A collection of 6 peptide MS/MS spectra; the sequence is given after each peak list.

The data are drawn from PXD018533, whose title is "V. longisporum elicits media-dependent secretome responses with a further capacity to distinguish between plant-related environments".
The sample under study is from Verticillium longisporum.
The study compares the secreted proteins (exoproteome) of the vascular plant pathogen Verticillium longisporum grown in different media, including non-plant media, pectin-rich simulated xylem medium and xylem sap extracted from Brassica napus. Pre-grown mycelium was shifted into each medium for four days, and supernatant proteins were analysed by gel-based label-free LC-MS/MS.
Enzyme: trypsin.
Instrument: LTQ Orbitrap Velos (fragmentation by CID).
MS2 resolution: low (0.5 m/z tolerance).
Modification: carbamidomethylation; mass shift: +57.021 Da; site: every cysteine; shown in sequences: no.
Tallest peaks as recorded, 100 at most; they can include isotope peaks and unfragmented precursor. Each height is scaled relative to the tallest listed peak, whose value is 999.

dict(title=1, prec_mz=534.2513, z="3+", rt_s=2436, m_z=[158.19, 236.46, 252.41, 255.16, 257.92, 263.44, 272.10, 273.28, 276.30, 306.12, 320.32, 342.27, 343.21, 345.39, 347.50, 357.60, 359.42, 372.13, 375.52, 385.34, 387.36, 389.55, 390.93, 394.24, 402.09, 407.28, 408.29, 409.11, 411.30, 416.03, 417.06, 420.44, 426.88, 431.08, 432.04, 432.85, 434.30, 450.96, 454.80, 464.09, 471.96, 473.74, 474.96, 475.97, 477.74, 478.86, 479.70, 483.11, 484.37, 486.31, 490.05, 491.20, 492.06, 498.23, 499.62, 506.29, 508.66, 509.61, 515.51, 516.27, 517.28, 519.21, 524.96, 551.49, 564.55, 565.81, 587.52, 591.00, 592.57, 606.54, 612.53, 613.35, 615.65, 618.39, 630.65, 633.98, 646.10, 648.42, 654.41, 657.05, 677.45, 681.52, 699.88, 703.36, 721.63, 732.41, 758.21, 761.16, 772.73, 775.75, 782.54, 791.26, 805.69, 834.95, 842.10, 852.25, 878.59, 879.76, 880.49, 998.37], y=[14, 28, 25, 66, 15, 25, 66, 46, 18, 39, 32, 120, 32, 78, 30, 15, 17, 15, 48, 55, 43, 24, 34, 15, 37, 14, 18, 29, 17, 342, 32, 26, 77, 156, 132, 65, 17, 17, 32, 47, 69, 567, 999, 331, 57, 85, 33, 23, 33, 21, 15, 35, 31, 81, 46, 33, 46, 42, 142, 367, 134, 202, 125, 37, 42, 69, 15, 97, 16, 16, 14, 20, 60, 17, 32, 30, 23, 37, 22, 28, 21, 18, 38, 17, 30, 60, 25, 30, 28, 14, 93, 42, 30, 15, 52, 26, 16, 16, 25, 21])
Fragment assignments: y2 +PR at 272.10, y5 +DNF at 648.42, y8(2+) +FAT at 484.37, y9(2+) +Y at 565.81, b4 at 342.27, b8 at 852.25, y4-NH3 at 516.27, y4-NH3 iso1 at 517.28
Leading candidate: AGNVEYFATDNFPR (prob. 85%)
Chemical formula: C72H101N19O23

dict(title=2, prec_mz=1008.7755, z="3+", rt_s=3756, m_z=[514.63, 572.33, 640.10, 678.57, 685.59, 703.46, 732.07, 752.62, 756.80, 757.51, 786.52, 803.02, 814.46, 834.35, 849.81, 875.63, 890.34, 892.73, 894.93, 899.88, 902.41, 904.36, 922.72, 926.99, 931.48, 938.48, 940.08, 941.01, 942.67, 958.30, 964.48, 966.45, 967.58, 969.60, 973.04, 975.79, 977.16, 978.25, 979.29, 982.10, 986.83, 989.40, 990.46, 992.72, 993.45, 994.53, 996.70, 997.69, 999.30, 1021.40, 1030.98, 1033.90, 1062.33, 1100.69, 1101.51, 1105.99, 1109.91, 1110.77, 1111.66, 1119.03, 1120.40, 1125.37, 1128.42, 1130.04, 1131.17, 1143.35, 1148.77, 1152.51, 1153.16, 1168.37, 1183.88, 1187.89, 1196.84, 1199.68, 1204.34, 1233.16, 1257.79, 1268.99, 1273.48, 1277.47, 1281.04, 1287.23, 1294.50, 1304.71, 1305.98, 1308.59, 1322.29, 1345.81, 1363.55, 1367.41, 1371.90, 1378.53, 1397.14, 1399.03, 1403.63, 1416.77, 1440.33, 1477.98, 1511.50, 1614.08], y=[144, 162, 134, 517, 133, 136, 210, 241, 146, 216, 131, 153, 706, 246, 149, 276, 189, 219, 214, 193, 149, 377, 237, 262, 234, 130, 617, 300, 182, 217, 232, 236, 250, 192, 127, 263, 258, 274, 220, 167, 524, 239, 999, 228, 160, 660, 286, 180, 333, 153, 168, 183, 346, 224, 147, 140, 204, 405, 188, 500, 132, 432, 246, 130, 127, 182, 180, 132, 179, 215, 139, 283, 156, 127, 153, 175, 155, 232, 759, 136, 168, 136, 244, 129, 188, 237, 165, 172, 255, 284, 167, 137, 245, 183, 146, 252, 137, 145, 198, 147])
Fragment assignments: y7 at 757.51, y8 +G at 814.46, y10 +GS at 958.30, y12 +GL at 1128.42, y13 +A at 1199.68, y19(2+) at 875.63, y24(2+) at 1196.84, b20(2+) at 1033.90, b21(2+) +G at 1062.33, b22(2+) +S at 1105.99, b28(2+) at 1397.14, b17-H2O(2+) at 904.36, b18-H2O(2+) at 940.08, b23-H2O(2+) at 1125.37, b8 or b15(2+) at 834.35
Leading candidate: DPDAAYNSMFYSAAYSAAGLGSGYFAGSGR (prob. 85%)
Chemical formula: C134H186N34O45S

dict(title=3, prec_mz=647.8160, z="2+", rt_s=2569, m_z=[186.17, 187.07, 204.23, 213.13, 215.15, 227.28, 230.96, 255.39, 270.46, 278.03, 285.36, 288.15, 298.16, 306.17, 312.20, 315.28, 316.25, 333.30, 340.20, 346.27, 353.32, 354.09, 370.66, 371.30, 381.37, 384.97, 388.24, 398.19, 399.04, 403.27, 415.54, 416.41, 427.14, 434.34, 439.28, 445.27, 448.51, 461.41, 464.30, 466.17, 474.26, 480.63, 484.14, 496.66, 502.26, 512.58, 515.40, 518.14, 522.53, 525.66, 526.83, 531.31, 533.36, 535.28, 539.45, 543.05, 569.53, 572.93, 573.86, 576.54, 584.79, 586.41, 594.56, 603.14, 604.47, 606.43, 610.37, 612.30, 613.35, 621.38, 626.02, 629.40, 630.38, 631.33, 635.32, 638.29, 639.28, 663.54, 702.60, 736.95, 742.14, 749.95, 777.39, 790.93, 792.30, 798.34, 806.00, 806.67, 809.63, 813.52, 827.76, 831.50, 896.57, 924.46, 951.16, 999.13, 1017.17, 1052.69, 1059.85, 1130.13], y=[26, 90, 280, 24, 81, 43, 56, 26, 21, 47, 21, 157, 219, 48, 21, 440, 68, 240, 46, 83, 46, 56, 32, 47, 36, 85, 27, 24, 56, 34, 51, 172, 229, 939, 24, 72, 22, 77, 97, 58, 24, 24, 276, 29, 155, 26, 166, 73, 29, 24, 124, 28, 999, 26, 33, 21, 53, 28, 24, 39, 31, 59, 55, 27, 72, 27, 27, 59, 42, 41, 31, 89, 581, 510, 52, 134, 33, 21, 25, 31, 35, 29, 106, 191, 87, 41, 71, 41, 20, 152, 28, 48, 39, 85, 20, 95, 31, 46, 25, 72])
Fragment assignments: y2 +MK at 278.03, y3 +W at 464.30, y4 +A at 535.28, y6 +NQ at 777.39, y7 +F at 924.46, y8(2+) +Q at 526.83, b3 +EIQ at 371.30, b7 at 831.50, b3-H2O at 353.32, b3-NH3 at 354.09, b7-H2O at 813.52, a2 at 215.15
Leading candidate: EIQFNQAWMK (prob. 90%)
Chemical formula: C59H87N15O16S

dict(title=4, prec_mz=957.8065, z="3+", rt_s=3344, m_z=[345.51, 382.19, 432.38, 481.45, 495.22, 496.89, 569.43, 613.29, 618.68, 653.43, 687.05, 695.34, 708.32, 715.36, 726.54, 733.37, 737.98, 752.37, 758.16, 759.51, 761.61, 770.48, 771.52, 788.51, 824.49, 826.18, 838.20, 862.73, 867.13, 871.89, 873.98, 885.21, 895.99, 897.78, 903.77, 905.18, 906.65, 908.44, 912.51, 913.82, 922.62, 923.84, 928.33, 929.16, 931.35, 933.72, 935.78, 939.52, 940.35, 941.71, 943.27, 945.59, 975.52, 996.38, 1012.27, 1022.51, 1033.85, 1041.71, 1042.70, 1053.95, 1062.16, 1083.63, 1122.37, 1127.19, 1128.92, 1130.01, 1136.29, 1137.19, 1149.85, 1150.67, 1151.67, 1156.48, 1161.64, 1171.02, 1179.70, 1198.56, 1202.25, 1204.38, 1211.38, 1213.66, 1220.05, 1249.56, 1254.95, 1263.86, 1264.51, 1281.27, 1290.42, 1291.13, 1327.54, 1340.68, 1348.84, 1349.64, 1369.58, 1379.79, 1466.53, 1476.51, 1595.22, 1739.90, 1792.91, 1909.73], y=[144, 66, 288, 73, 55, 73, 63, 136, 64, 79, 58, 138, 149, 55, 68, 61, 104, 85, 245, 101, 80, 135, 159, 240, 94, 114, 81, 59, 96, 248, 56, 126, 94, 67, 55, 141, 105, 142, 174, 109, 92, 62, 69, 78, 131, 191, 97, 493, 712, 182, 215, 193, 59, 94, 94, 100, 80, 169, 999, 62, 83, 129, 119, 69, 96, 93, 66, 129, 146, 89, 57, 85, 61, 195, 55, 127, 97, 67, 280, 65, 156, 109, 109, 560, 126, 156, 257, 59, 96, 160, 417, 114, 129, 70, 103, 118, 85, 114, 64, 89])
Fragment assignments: y3 +AVR at 345.51, y4 +S at 432.38, y6 +SV at 618.68, y7 +D at 733.37, y8 +E at 862.73, y9 +A at 933.72, y14(2+) at 737.98, y17(2+) +PNG at 871.89, y18(2+) +F at 945.59, y20(2+) +PP at 1042.70, b9 at 788.51, b14 at 1340.68, b24(2+) at 1171.02, b26(2+) +VS at 1263.86, y7-H2O at 715.36, y20-H2O(2+) at 1033.85, b9-H2O at 770.48, b15-H2O at 1379.79, b19-NH3 at 1792.91
Leading candidate: GTVVTDGGTPPFPNGIDIAEAEDSVSAVR (prob. 99%)
Chemical formula: C123H195N33O46

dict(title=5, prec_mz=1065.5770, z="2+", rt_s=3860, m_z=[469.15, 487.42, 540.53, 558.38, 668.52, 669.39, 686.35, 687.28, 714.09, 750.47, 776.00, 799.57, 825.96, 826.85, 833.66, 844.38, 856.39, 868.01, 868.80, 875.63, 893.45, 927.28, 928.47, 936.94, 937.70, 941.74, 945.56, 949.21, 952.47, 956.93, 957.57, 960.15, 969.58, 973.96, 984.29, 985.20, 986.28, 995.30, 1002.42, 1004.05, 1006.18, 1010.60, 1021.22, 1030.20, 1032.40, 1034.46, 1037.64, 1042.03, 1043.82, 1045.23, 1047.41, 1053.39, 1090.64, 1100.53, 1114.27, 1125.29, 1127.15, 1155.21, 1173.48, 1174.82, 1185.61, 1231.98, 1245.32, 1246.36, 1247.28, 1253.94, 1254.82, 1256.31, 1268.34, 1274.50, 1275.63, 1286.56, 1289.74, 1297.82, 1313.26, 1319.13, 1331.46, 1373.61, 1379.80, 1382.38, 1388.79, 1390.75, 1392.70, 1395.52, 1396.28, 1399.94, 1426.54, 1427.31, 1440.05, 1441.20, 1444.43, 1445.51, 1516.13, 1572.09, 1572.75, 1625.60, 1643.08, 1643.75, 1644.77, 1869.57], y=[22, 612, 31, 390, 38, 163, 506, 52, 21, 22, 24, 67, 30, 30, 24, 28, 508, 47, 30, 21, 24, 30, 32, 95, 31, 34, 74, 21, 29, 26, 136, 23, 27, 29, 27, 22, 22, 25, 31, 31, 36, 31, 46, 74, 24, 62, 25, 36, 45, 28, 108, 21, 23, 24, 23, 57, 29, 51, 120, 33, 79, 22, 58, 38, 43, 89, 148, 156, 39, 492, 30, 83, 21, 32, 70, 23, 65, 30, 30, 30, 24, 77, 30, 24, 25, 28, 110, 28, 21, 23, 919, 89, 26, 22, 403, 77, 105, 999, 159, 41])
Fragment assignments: y4 at 487.42, y5 +A at 558.38, y6 +Q at 686.35, y8 +GI at 856.39, y9 +T at 957.57, y11 +DI at 1185.61, y12 +T at 1286.56, b9 at 844.38, b10 +T at 945.56, b12 +DI at 1173.48, b13 +T at 1274.50, b15 +GI at 1444.43, b16 +Q at 1572.75, b17 +A at 1643.75, y4-H2O at 469.15, y6-NH3 at 669.39, y10-NH3 at 1053.39, b15-H2O at 1426.54, y6 iso1 at 687.28, b13 iso1 at 1275.63, b15 iso1 at 1445.51, b17 iso1 at 1644.77
Leading candidate: SAAAAVLFLTDITGIQAPENK (prob. 99%)
Chemical formula: C95H156N24O31

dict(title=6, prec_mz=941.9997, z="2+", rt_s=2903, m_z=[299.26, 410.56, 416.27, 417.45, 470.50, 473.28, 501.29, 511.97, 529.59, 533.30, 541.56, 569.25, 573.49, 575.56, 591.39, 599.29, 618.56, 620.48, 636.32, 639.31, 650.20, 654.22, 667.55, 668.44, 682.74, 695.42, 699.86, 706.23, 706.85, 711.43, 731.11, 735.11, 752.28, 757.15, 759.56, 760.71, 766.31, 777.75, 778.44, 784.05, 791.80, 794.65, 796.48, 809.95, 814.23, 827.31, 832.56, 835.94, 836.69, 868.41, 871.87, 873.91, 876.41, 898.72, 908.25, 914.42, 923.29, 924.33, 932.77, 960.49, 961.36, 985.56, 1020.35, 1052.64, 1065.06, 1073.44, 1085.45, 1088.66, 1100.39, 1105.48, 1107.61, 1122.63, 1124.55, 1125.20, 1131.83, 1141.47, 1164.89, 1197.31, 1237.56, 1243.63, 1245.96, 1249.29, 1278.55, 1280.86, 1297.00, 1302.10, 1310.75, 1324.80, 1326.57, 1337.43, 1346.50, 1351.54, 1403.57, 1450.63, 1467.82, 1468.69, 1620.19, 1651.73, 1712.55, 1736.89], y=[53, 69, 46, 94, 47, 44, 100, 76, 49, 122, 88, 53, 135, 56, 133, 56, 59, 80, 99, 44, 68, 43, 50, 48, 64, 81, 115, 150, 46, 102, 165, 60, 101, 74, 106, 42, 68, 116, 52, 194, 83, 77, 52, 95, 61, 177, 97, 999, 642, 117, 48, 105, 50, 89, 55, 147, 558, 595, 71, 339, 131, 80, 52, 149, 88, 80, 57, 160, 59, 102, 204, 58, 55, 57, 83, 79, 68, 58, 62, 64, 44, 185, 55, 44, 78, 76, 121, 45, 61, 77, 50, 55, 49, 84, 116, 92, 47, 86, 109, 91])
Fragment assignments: y4 at 416.27, y9 at 960.49, y10 +I at 1073.44, y12 +GL at 1243.63, y17(2+) at 835.94, b10 at 923.29, b11 +P at 1020.35, b15 at 1467.82, b18 +PAT at 1736.89, b15-NH3 at 1450.63, y9 iso1 at 961.36, b15 iso1 at 1468.69
Leading candidate: LVPGSADGLIPDNFAPATK (prob. 90%)
Chemical formula: C85H135N21O27